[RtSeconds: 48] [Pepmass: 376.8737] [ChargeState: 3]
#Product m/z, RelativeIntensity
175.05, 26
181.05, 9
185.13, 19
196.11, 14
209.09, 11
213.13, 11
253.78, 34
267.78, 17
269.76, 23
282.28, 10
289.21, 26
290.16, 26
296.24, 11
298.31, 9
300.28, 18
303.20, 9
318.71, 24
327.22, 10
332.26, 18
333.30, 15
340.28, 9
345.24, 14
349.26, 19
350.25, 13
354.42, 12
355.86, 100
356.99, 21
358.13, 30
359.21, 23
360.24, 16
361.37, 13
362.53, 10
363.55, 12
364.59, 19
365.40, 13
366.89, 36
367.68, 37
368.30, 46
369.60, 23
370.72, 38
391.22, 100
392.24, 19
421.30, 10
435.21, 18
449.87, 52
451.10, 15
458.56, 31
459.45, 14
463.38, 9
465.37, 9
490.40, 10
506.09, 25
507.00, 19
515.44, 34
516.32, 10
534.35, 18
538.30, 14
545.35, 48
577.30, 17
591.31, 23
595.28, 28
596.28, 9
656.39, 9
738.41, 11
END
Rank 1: VIHLAGFTDR
Confidence: 0.99
PTMs: none; Elemental formula: C51H81N15O14; Calculated mass: 1127.6087 Da; Precursor mass error: -8.4 ppm; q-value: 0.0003; Neutral mass: 1127.599 Da
Peaks accounted for: 175.05 y1; 290.16 y2; 391.22 y3; 538.30 y4; 595.28 y5; 298.31 y5^2; 458.56 y8^2; 515.44 y9^2; 213.13 b2; 463.38 b4; 534.35 b5; 267.78 b5^2; 591.31 b6; 296.24 b6^2; 738.41 b7; 185.13 a2; 392.24 y3 iso1; 596.28 y5 iso1

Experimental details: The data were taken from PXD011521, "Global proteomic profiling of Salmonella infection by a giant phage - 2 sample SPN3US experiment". The peptides result from digestion with trypsin. The mass spectrometer used for acquisition was LTQ Orbitrap Velos. Fragments were measured at unit resolution, so match them within 0.5 m/z.